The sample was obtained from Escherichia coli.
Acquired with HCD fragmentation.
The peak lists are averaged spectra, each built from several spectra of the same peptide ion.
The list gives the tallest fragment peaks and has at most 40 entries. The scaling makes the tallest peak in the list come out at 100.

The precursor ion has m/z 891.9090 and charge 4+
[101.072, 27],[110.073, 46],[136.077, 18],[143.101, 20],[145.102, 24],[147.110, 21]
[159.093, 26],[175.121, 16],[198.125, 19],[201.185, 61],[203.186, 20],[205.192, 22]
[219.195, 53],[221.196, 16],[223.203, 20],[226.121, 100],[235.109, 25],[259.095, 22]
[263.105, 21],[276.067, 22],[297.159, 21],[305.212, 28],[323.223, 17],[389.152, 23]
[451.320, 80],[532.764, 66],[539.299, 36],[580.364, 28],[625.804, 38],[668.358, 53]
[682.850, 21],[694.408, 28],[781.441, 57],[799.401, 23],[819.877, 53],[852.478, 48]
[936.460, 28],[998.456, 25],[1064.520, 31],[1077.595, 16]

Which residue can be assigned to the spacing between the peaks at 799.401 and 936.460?
Here the gap is 137.059, a match for histidine (H) with its residue mass of 137.059.

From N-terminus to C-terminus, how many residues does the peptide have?
The peptide has 24 residues.

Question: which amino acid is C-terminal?
Lysine, symbol K.

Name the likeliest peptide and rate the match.
(itraq8)-FTDMHQWIC(cam)DLEDFDDDPQASNEK(itraq8), probability 99%

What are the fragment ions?
451.320: y1 +K(itraq8) | 580.364: y2 +E | 694.408: y3 +N | 781.441: y4 +S | 852.478: y5 +A | 1077.595: y7 +PQ | 539.299: y7^2 | 668.358: b3 +(itraq8)-FTD | 799.401: b4 +M | 936.460: b5 +H | 1064.520: b6 +Q | 532.764: b6^2 | 625.804: b7^2 +W | 819.877: b10^2 +IC(cam)D | 998.456: b13^2 +LED | 198.125: PQ-CO internal | 226.121: PQ internal | 235.109: DF-CO internal | 263.105: DF internal | 276.067: C(cam)D internal | 297.159: PQA internal | 389.152: IC(cam)D internal | 101.072: imm. Q | 110.073: imm. H | 159.093: imm. W | 305.212: cleaved tag

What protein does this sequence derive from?
Protein IscX (iscX, P0C0L9), residues 29 to 52.

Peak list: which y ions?
y1, y2, y3, y4, y5 and y7.

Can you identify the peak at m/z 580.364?
The peak at m/z 580.364 is the ion y2, which here means the last 2 residues (EK), charge 1+.